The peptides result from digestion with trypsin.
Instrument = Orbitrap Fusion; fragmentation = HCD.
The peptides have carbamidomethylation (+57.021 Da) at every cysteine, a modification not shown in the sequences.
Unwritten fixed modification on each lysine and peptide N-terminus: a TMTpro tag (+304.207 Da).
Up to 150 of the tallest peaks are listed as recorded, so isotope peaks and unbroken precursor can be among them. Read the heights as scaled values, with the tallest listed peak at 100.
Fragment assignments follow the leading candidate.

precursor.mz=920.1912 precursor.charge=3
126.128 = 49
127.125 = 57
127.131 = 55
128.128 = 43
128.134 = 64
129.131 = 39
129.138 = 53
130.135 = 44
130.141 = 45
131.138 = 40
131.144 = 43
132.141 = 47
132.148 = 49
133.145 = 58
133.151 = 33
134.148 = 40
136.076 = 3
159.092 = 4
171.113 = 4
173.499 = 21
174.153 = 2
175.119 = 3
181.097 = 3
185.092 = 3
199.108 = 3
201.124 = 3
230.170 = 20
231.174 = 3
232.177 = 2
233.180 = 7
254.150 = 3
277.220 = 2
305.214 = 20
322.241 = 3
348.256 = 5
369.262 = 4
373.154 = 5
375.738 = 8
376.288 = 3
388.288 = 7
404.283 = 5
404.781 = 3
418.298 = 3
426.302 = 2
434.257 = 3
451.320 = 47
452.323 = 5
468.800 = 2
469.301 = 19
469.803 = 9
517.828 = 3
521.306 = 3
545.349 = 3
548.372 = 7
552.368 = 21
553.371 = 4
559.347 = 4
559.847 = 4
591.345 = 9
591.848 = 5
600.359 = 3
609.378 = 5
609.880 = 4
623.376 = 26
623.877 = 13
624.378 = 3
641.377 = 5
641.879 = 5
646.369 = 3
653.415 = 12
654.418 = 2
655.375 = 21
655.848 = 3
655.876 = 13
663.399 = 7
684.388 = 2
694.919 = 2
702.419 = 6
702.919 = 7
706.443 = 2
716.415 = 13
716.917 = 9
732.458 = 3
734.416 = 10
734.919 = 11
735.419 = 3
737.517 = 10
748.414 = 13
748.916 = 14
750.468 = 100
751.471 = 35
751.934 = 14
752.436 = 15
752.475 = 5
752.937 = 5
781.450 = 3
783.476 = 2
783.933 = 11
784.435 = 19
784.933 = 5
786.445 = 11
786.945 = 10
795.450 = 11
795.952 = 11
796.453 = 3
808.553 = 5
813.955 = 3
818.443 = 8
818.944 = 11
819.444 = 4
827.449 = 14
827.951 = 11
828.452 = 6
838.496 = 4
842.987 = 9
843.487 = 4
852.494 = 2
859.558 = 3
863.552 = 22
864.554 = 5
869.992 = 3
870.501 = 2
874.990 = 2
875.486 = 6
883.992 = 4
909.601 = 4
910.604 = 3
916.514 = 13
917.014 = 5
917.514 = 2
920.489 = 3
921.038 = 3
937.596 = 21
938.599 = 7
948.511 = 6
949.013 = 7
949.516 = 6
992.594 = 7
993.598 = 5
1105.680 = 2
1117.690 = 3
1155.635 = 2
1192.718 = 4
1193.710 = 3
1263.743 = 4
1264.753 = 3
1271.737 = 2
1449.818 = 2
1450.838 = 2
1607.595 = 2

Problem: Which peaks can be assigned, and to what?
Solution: 451.320 y1 +K | 552.368 y2 +T | 653.415 y3 +T | 750.468 y4 +P | 375.738 y4^2 | 863.552 y5 +L | 992.594 y6 +E | 1105.680 y7 +L | 1192.718 y8 +S | 1263.743 y9 +A | 1449.818 y10 +W | 737.517 b1 +K | 369.262 b1^2 | 808.553 b2 +A | 937.596 b3 +E | 469.301 b3^2 | 517.828 b4^2 +P | 591.345 b5^2 +M(+15.99) | 655.375 b6^2 +Q | 748.414 b7^2 +W | 783.933 b8^2 +A | 827.449 b9^2 +S | 883.992 b10^2 +L | 948.511 b11^2 +E | 732.458 y4-H2O | 623.376 y9-H2O^2 | 716.415 y10-H2O^2 | 1117.690 b5-CH4SO | 646.369 b6-H2O^2 | 818.443 b9-H2O^2 | 874.990 b10-H2O^2 | 875.486 b10-NH3^2 | 909.601 a3 | 171.113 int PT-CO | 181.097 int PT-H2O | 199.108 int PT | 201.124 int SL | 373.154 int PM(+15.99)Q | 159.092 imm(W) | 305.214 intact tag | 126.128 reporter | 127.125 reporter | 127.131 reporter | 128.128 reporter | 128.134 reporter | 129.131 reporter | 129.138 reporter | 130.135 reporter | 130.141 reporter | 131.138 reporter | 131.144 reporter | 132.141 reporter | 132.148 reporter | 133.145 reporter | 133.151 reporter | 134.148 reporter | 452.323 y1 13C | 469.803 b3^2 13C | 553.371 y2 13C | 591.848 b5^2 13C | 623.877 y9-H2O^2 13C | 624.378 y9-H2O^2 13C2 | 654.418 y3 13C | 655.876 b6^2 13C | 716.917 y10-H2O^2 13C | 748.916 b7^2 13C | 751.471 y4 13C | 752.475 y4 13C2 | 784.435 b8^2 13C | 784.933 b8^2 13C2 | 818.944 b9-H2O^2 13C | 819.444 b9-H2O^2 13C2 | 827.951 b9^2 13C | 828.452 b9^2 13C2 | 864.554 y5 13C | 910.604 a3 13C | 938.599 b3 13C | 949.013 b11^2 13C | 949.516 b11^2 13C2 | 993.598 y6 13C | 1264.753 y9 13C

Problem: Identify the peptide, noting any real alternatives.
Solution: KAEPM(+15.99)QWASLELPTTK, confident